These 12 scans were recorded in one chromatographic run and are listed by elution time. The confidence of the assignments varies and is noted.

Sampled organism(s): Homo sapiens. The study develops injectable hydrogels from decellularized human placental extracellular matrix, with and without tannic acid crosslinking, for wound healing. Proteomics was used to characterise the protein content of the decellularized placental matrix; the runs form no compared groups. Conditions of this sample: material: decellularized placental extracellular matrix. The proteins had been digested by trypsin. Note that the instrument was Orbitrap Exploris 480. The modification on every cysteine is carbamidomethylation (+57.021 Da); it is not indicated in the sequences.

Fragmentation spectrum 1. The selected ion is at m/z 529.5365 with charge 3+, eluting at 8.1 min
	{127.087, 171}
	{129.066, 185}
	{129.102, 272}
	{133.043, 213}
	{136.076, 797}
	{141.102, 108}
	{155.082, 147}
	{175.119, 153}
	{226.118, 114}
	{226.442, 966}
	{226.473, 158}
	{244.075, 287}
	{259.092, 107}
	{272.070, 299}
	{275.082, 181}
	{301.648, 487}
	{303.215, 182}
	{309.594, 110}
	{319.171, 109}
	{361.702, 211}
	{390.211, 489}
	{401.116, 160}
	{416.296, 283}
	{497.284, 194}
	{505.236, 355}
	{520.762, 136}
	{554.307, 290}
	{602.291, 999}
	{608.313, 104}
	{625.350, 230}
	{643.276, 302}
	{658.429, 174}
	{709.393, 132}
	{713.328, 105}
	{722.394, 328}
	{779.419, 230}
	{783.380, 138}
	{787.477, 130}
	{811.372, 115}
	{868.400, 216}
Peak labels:
175.12 y1 +R
319.17 y3 +SG
390.21 y4 +A
505.24 y5 +D
602.29 y6 +P
301.65 y6²⁺
275.08 b2 +CN
713.33 y7-H2O
133.04 a1
136.08 imm(Y)
Interpretation: CNCNSGYEPDASGR - 90%
PTMs: only the fixed ones; Theoretical neutral mass: 1585.5886 Da; Precursor mass error: -0.6 ppm; Explained intensity: 37%

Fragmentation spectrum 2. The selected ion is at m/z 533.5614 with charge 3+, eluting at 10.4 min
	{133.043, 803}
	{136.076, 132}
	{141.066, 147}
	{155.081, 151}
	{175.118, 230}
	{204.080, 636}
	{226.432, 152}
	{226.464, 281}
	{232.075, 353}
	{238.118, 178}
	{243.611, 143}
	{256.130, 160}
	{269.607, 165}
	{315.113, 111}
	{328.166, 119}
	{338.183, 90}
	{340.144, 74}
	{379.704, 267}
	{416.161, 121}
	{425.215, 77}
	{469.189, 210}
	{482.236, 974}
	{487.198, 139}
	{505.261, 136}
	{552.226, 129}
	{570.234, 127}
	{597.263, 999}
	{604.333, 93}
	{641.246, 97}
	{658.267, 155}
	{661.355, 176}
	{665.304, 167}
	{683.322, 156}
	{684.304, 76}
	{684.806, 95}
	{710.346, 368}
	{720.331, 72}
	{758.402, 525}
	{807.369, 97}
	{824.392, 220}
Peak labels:
175.12 y1 +R
338.18 y2 +Y
425.22 y3 +S
482.24 y4 +G
597.26 y5 +D
710.35 y6 +L
824.39 y7 +N
684.30 y12²⁺
232.08 b2 +CA
487.20 b5 +PGT
807.37 y7-NH3
469.19 b5-H2O
133.04 a1
204.08 a2
155.08 internal PG
238.12 internal PGT-H2O
256.13 internal PGT
416.16 internal PGTC
658.27 internal PGTCQN
136.08 imm(Y)
684.81 y12²⁺ M+1
Interpretation: CAPGTCQNLDGSYR - 99%
PTMs: only the fixed ones; Theoretical neutral mass: 1597.6613 Da; Precursor mass error: +0.7 ppm; Explained intensity: 67%

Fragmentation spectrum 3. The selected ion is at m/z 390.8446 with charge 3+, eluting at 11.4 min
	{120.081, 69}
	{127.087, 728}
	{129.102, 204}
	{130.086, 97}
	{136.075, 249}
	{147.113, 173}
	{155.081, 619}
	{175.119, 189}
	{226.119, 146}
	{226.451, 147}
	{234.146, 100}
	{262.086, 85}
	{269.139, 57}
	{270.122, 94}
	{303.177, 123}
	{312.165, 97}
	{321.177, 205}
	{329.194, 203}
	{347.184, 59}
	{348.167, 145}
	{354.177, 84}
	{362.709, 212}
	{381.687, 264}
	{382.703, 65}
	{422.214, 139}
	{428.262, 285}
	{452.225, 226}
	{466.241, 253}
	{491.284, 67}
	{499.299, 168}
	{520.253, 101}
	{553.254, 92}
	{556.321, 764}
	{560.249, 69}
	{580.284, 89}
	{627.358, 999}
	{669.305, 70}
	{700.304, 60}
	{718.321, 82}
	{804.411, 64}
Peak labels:
175.12 y1 +R
452.23 y4 +GGY
580.28 y6 +GA
347.18 y7²⁺ +L
262.09 b2 +TC
136.08 imm(Y)
Interpretation: TCESLGAGGYR - 90%
PTMs: only the fixed ones; Theoretical neutral mass: 1169.5135 Da; Precursor mass error: -1.3 ppm; Explained intensity: 11%

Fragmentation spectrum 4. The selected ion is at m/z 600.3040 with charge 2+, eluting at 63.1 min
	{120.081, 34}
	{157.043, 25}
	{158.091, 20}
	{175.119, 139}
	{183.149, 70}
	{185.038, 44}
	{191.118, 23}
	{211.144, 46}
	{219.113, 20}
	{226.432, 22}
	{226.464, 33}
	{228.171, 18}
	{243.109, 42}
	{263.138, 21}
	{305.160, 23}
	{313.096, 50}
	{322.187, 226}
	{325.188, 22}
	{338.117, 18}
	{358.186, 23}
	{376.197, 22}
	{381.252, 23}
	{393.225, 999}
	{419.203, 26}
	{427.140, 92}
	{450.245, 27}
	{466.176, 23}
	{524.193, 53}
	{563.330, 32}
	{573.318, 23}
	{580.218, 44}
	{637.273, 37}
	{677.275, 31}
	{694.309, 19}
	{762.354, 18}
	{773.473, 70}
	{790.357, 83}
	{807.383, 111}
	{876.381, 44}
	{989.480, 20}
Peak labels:
175.12 y1 +R
322.19 y2 +F
393.23 y3 +A
807.38 b8
158.09 y1-NH3
305.16 y2-NH3
376.20 y3-NH3
790.36 b8-NH3
191.12 internal AF-CO
219.11 internal AF
120.08 imm(F)
Interpretation: GGPWTPNPAFR - 40%; none of these - 60%

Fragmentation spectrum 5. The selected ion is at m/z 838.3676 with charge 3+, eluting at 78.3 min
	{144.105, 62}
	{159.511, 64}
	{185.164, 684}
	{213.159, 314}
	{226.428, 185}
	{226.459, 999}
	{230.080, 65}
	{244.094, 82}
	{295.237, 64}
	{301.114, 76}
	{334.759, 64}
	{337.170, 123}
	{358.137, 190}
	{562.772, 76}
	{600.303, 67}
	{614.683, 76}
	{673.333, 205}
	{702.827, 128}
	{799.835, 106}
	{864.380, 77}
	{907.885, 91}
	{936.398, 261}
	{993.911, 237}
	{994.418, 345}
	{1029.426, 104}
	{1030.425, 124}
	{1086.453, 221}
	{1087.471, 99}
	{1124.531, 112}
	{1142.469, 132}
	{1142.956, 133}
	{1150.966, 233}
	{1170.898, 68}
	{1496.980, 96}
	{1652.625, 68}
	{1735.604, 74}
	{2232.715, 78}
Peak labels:
1124.53 y10
562.77 y10²⁺
864.38 y15²⁺
907.89 y16²⁺ +S
936.40 y17²⁺ +G
993.91 y18²⁺ +D
1029.43 y19²⁺ +A
1086.45 y20²⁺ +N
1150.97 y21²⁺ +E
213.16 b2 +VI
1142.47 y21-NH3²⁺
185.16 a2
244.09 internal EN
301.11 internal NAD
358.14 internal NADG
994.42 y18²⁺ M+1
Interpretation: VIENADGSEEETDTRDADFNGTK - 90%
PTMs: none; Theoretical neutral mass: 2512.0837 Da; Precursor mass error: -1.1 ppm; Explained intensity: 52%

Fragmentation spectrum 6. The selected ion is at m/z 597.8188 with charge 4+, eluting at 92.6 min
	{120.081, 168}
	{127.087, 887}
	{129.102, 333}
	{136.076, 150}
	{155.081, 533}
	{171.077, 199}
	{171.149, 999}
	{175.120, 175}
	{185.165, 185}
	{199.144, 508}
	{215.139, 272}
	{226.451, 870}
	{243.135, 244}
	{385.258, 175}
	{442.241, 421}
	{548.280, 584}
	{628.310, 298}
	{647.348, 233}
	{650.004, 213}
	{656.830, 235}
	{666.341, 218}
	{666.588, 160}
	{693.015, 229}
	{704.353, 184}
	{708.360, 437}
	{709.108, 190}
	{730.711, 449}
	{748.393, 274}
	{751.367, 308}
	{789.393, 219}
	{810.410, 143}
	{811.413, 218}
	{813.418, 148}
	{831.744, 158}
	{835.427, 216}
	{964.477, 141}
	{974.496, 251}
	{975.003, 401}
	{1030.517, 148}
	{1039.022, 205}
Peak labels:
175.12 y1 +R
548.28 y6
647.35 y7 +V
748.39 y8 +T
835.43 y9 +S
964.48 y10 +E
810.41 y15²⁺
974.50 y18²⁺ +SLQ
650.00 y18³⁺
1039.02 y19²⁺ +E
693.02 y19³⁺
730.71 y20³⁺ +I
199.14 b2 +VV
666.34 y13-NH3²⁺
1030.52 y19-NH3²⁺
171.15 a2
215.14 internal IE-CO
243.14 internal IE
975.00 y18²⁺ M+1
Interpretation: VVIESLQDRQKQESTVGGGTTR - 90%
PTMs: none; Theoretical neutral mass: 2387.2405 Da; Precursor mass error: +2.4 ppm; Explained intensity: 48%

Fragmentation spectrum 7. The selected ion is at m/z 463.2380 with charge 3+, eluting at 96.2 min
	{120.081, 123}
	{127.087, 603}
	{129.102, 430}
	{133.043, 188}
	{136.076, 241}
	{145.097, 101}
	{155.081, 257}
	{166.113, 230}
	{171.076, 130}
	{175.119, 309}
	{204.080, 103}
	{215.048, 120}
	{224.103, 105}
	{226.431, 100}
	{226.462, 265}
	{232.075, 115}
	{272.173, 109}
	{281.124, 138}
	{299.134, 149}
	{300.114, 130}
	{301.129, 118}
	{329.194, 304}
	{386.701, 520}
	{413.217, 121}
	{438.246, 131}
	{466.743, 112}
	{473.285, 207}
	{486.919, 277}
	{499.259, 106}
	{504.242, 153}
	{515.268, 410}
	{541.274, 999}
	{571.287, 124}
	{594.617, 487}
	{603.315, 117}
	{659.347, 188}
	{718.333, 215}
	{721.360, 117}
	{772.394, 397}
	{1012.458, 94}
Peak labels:
175.12 y1 +R
504.24 y4 +AEE
603.32 y5 +V
718.33 y6 +D
301.13 b2 +HY
136.08 imm(Y)
Interpretation: HYAGLKDVAEER - 90%
PTMs: none; Theoretical neutral mass: 1386.6892 Da; Precursor mass error: +2.2 ppm; Explained intensity: 13%

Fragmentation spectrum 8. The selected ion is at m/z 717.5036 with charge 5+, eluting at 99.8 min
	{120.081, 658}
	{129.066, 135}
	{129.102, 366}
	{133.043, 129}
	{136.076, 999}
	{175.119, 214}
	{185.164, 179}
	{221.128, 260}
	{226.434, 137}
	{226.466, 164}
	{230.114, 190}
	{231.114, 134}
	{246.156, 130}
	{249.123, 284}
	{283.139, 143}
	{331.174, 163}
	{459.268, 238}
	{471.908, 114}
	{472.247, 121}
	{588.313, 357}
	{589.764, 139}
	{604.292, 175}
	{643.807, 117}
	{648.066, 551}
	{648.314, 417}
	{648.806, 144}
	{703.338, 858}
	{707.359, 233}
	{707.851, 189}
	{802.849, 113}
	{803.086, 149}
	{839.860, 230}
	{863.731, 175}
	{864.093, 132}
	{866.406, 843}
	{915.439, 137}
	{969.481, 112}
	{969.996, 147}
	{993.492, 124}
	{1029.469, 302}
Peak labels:
175.12 y1 +R
246.16 y2 +A
459.27 y4 +NV
588.31 y5 +E
703.34 y6 +D
866.41 y7 +Y
1029.47 y8 +Y
129.07 b2 +AG
230.11 b3 +T
221.13 internal TF-CO
231.11 internal TF-H2O
249.12 internal TF
120.08 imm(F)
133.04 imm(C(cam))
136.08 imm(Y)
Interpretation: AGTFLTKTECEACNCHGKAEECYYDENVAR - 90%
PTMs: only the fixed ones; Theoretical neutral mass: 3582.4908 Da; Precursor mass error: -2.6 ppm; Explained intensity: 55%

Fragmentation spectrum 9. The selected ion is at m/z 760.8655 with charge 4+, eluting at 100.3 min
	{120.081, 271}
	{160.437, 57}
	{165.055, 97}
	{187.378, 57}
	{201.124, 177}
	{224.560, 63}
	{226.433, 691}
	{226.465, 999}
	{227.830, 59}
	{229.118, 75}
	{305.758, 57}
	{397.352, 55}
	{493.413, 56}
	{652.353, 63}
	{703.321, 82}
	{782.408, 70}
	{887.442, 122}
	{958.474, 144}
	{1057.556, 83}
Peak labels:
703.32 y6
887.44 y8 +AI
958.47 y9 +A
1057.56 y10 +V
652.35 y12²⁺ +VF
782.41 y14²⁺ +FI
229.12 b2 +DL
201.12 a2
120.08 imm(F)
Interpretation: DLDANGDAQVDFSEFIVFVAAITSACHK - 90%
PTMs: only the fixed ones; Theoretical neutral mass: 3039.4284 Da; Precursor mass error: +1.5 ppm; Explained intensity: 33%

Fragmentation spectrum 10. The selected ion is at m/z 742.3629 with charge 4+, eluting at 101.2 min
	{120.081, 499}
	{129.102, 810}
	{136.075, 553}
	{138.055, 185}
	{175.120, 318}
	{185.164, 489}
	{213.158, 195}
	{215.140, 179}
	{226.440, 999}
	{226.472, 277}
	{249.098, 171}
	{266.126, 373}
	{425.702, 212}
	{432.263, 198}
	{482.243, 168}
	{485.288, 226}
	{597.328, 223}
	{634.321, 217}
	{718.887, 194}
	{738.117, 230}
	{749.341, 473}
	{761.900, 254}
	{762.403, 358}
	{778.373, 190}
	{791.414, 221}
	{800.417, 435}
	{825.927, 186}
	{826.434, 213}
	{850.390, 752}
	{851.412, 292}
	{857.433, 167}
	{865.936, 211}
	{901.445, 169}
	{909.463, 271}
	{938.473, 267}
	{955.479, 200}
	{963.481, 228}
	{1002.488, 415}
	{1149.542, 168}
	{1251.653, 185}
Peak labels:
175.12 y1 +R
432.26 y3 +KE
634.32 y5 +SD
749.34 y6 +D
850.39 y7 +T
425.70 y7²⁺
963.48 y8 +L
482.24 y8²⁺
1149.54 y10 +GE
266.13 b2 +HQ
800.42 b13²⁺
865.94 b14²⁺ +M
909.46 b15²⁺ +S
1002.49 b17²⁺ +GE
778.37 b20³⁺ +LTD
249.10 b2-NH3
791.41 b13-H2O²⁺
857.43 b14-NH3²⁺
738.12 precursor-NH3⁴⁺
215.14 internal LT
Interpretation: HQLQLQLLEHETEMSGELTDSDKER - 90%
PTMs: none; Theoretical neutral mass: 2965.4087 Da; Precursor mass error: +4.6 ppm; Explained intensity: 45%

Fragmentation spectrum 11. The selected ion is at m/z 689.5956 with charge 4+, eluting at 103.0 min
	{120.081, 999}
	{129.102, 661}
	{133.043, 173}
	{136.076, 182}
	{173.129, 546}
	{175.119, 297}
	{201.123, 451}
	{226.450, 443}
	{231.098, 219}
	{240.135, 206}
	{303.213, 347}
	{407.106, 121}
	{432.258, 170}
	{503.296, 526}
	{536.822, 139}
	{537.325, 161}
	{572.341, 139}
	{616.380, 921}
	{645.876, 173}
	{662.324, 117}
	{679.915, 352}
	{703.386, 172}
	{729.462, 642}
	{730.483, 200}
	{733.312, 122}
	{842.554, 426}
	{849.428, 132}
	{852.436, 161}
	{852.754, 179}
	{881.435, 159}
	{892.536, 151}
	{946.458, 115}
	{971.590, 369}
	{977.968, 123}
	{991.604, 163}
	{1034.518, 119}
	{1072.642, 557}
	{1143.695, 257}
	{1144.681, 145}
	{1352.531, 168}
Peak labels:
175.12 y1 +R
303.21 y2 +K
432.26 y3 +E
503.30 y4 +A
616.38 y5 +L
729.46 y6 +I
842.55 y7 +L
971.59 y8 +E
1072.64 y9 +T
536.82 y9²⁺
572.34 y10²⁺ +A
645.88 y11²⁺ +F
703.39 y12²⁺ +D
977.97 y16²⁺
1034.52 y17²⁺ +L
881.44 y22³⁺
201.12 b2 +IS
733.31 b12²⁺
173.13 a2
231.10 internal TE
407.11 internal CMD
120.08 imm(F)
133.04 imm(C(cam))
537.33 y9²⁺ M+1
Interpretation: ISTEEKLEECMDFATELILAEKR - 99%
PTMs: only the fixed ones; Theoretical neutral mass: 2754.3456 Da; Precursor mass error: +2.8 ppm; Explained intensity: 69%

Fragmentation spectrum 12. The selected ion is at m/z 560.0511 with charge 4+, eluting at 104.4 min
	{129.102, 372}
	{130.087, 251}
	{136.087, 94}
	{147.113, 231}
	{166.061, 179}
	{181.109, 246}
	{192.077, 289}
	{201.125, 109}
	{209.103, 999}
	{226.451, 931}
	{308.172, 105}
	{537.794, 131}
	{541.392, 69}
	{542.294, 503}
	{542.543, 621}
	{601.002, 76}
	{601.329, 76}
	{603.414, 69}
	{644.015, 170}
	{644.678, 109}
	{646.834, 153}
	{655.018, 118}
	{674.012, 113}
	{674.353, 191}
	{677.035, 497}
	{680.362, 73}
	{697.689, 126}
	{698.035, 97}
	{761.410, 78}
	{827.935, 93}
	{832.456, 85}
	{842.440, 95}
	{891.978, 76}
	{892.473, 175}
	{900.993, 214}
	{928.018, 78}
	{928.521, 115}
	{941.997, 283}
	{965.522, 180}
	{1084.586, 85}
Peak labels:
147.11 y1 +K
761.41 y6
832.46 y7 +A
537.79 y9²⁺ +EI
900.99 y15²⁺
601.00 y15³⁺
965.52 y16²⁺ +E
644.02 y16³⁺
677.04 y17³⁺ +V
542.29 y18⁴⁺ +H
209.10 b2 +AH
308.17 b3 +V
646.83 b11²⁺
697.69 b18³⁺
129.10 y1-H2O
130.09 y1-NH3
928.52 y8-NH3
891.98 y15-H2O²⁺
892.47 y15-NH3²⁺
181.11 a2
542.54 y18⁴⁺ M+1
Interpretation: AHVENTERLIEIASRELEK - 90%
PTMs: none; Theoretical neutral mass: 2236.1812 Da; Precursor mass error: -2.6 ppm; Explained intensity: 63%